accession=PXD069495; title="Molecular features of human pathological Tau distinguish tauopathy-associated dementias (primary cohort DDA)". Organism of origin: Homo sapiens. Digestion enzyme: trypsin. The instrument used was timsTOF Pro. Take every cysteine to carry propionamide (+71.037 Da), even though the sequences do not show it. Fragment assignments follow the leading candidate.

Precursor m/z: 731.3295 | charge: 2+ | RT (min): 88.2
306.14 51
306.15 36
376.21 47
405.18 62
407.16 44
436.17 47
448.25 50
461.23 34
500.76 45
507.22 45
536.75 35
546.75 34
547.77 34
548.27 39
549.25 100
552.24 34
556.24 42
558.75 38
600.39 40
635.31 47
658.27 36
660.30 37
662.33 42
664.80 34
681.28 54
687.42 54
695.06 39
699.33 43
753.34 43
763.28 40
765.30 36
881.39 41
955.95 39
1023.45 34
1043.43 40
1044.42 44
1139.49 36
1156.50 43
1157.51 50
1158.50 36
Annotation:
306.14,y2 +LC
1043.43,b9
1156.50,b10 +I
765.30,b7-NH3
1139.49,b10-NH3
1044.42,b9 isotope
1157.51,b10 isotope
Possible sequences:
- STSQGFCFNILC - possible